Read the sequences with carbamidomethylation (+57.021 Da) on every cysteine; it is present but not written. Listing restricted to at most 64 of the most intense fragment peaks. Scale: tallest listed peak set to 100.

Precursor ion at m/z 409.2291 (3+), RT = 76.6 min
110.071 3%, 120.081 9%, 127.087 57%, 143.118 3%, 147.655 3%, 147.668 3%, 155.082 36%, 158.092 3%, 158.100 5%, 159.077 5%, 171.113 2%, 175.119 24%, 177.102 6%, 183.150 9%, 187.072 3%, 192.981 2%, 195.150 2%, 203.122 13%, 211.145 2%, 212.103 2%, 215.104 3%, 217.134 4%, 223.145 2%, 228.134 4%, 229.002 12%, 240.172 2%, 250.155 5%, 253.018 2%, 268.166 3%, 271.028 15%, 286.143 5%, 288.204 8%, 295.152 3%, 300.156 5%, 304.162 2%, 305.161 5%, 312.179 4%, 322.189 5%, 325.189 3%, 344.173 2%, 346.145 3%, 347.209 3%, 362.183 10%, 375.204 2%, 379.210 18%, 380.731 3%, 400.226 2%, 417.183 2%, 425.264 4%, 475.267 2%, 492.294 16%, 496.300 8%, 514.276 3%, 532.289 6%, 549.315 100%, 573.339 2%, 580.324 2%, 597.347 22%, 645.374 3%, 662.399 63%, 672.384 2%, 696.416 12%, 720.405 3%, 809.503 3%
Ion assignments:
* 175.119 = y1+
* 312.179 = y2+
* 425.264 = y3+
* 496.300 = y4+
* 597.347 = y5+
* 696.416 = y6+
* 809.503 = y7+
* 346.145 = b3+
* 417.183 = b4+
* 158.092 = y1-NH3+
* 295.152 = y2-NH3+
* 580.324 = y5-NH3+
* 203.122 = a2+
* 110.071 = immonium H
Best hit: MVDALVTALHR
Assignment confidence: near certain, 99%
PTMs: none | Molecular formula: C53H92N16O15S | Calculated monoisotopic mass: 1224.6649 Da | Share of listed intensity explained: 18% | Bonds covered: 8 of 10 | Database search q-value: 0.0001 | Precursor neutral mass: 1224.665 Da | Order not shown by the fragments: M1-D3
Probable second peptide in the scan: GPLGLGFR, 2+, precursor 408.74. Ions: b2+ 155.082, b3+ 268.166, y2+ 322.189, b4+ 325.189, y3+ 379.210, y4+ 492.294, y5+ 549.315, y6+ 662.399

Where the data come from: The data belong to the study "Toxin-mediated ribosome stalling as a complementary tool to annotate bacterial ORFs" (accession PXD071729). organism=Mycobacterium tuberculosis H37Rv. The protease used was trypsin. MS instrument: Orbitrap Eclipse.